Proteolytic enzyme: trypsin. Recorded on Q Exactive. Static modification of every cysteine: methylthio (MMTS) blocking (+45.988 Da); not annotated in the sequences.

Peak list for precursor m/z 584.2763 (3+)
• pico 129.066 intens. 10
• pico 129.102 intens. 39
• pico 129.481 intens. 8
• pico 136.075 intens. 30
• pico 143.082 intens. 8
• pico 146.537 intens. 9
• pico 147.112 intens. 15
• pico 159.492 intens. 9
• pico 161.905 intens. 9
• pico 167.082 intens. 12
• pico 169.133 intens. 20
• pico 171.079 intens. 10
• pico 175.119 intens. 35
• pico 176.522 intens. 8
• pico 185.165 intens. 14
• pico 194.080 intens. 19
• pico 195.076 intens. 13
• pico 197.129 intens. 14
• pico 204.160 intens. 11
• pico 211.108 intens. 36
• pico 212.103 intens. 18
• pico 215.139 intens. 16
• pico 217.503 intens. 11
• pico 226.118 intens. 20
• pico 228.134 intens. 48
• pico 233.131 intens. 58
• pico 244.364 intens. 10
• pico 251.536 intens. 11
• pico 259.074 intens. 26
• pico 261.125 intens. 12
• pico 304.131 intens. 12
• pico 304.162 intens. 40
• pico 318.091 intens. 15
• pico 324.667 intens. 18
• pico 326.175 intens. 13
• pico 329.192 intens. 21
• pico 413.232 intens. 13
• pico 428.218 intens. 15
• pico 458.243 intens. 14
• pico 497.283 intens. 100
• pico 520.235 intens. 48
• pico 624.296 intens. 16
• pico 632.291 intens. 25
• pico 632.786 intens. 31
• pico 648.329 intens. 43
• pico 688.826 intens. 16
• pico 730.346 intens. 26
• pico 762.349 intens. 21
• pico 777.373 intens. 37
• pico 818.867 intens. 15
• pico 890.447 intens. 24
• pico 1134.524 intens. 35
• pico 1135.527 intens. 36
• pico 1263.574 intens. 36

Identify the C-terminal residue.
The residue is arginine (R).

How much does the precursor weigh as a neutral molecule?
M = (m/z − 1.00728) × 3 = 1749.807 Da.

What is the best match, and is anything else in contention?
1. VQM[+15.9949]IEEDLEKSEER - 99%

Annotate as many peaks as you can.
175.119 -> y1 | 304.162 -> y2 | 520.235 -> y4 | 648.329 -> y5 | 324.667 -> y5++ | 777.373 -> y6 | 890.447 -> y7 | 1134.524 -> y9 | 1263.574 -> y10 | 632.291 -> y10++ | 688.826 -> y11++ | 762.349 -> y12++ | 228.134 -> b2 | 730.346 -> y12-CH4SO++ | 211.108 -> b2-NH3 | 1135.527 -> y9 isotope

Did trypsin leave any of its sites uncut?
Total missed: 1 (after K10).